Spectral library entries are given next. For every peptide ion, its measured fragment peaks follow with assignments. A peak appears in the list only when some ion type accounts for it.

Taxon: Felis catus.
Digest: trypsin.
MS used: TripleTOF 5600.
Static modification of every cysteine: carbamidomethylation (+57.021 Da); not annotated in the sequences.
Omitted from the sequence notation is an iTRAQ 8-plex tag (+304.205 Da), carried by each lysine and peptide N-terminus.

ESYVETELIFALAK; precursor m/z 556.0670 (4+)
1255.660|12 <b8>
1142.547|26 <b7>
1124.544|26 <b7-18>
1013.504|12 <b6>
995.509|13 <b6-18>
912.447|33 <b5>
853.562|24 <y5>
783.424|43 <b4>
684.344|95 <b3>
666.339|24 <b3-18>
656.353|25 <a3>
635.441|15 <y3>
522.355|57 <y2>
521.280|66 <b2>
503.282|52 <b2-18>
493.283|15 <a2>
473.223|12 <int(ETEL)>
451.315|100 <y1>
434.255|53 <b1>
344.182|13 <int(TEL)>
243.132|13 <int(EL)>
231.097|21 <int(ET)>
229.116|12 <int(VE)>
213.087|15 <int(ET-18)>
136.075|62 <Imm-Y>
Est. probability: 0.99

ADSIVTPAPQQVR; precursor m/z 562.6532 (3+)
896.491|16 <y8>
795.448|100 <y7>
790.455|7 <b5>
698.395|16 <y6>
691.390|35 <b4>
673.383|16 <b4-18>
663.393|16 <a4>
627.356|74 <y5>
610.334|17 <y5-17>
578.310|87 <b3>
560.298|33 <b3-18>
550.311|7 <a3>
530.307|11 <y4>
491.269|44 <b2>
402.242|6 <y3>
376.250|22 <b1>
354.178|13 <int(PQQ)>
201.123|6 <int(SI)>
175.118|14 <y1>
169.098|8 <int(PA)>
141.101|14 <int(PA-28)>
Est. probability: 0.99

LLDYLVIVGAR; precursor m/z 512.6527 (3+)
922.558|10 <b5>
809.469|30 <b4>
781.472|12 <a4>
727.494|7 <y7>
646.406|100 <b3>
614.399|45 <y6>
531.381|12 <b2>
515.331|47 <y5>
418.295|53 <b1>
402.247|37 <y4>
390.298|8 <a1>
385.216|11 <y4-17>
305.211|11 <intact tag>
303.176|18 <y3>
286.151|18 <y3-17>
229.127|8 <y2-17>
228.136|3 <int(VGA)>
213.159|13 <int(LV)>
185.164|19 <int(LV-28)>
175.118|23 <y1>
158.091|16 <y1-17>
157.096|4 <int(VG)>
136.074|49 <Imm-Y>
Est. probability: 0.99

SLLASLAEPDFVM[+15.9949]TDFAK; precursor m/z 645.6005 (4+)
1089.637|14 <b8>
889.567|14 <b6>
871.562|12 <b6-18>
776.485|42 <b5>
758.475|79 <b5-18>
669.411|22 <y3>
618.410|74 <b3>
590.410|13 <a3>
522.350|43 <y2>
505.324|100 <b2>
487.315|16 <b2-18>
477.332|14 <a2>
451.315|68 <y1>
392.242|42 <b1>
360.155|43 <int(PDF)>
213.087|45 <int(PD)>
185.091|11 <int(PD-28)>
Est. probability: 0.99